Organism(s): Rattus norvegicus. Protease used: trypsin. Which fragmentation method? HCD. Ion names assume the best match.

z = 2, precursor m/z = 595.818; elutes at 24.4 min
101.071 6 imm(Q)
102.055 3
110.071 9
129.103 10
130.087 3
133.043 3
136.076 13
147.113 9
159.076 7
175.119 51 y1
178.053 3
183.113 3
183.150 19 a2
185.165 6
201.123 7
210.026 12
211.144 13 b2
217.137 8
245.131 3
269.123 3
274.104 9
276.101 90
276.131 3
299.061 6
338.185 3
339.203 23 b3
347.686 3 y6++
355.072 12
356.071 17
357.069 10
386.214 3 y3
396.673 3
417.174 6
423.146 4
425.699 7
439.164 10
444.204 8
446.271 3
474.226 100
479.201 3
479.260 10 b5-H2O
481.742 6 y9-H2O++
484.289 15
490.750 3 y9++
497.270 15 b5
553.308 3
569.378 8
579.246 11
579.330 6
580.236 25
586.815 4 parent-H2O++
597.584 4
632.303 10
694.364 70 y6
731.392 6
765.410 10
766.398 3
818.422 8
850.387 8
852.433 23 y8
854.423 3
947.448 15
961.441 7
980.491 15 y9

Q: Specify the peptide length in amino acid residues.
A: Length: 11 residues.

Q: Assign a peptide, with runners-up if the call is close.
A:
1) PLQSAPPNPNR (prob. 0.99)

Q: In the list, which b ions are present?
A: b2, b3 and b5.

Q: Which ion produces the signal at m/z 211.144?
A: It is b2 at m/z 211.144: the first 2 residues (PL), charge 1+.